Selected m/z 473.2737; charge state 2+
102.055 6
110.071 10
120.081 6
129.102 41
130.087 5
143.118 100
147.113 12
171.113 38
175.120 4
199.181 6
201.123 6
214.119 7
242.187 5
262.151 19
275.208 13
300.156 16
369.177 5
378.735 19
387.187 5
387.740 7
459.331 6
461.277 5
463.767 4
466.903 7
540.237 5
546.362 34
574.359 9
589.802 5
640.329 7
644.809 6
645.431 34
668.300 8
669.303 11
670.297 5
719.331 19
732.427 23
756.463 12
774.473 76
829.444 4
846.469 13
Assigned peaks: y1 +K (147.113); y4 +NSL (461.277); y5 +I (574.359); y7 +SA (732.427); y8 +N (846.469); b2 +VN (214.119); y1-H2O (129.102); y1-NH3 (130.087); y2-H2O (242.187); y8-NH3 (829.444)
Interpretation: VNSAINSLK
ID confidence: 0.90
PTMs: none; Formula: C40H72N12O14; Calculated mass: 944.5291 Da; Mass error: +4.0 ppm; Matched intensity: 20%; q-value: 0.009; Protein: Chemotaxis methyl-accepting receptor HlyB-like 4HB MCP domain-containing protein (Celly_0932, F0RDL5); Protein positions: 133-141; Stretches of unproven order: S3-A4, N6-L8

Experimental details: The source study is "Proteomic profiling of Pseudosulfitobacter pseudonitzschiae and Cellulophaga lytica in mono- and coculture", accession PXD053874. Species in the dataset: Cellulophaga lytica and Pseudosulfitobacter pseudonitzschiae. Cells harvested from RMAR agar plates, lysed in SDS/DTT buffer by sonication, digested using protein aggregation capture on microparticles; nano-LC (nLC1000) Orbitrap Exploris 480 data-dependent MS/MS, label-free quantification with MaxQuant. Conditions of this sample: material: cells from agar colonies; medium: RMAR agar (1.2% agar). Proteolysis: trypsin. Spectra from Orbitrap Exploris 480, fragmentation method HCD.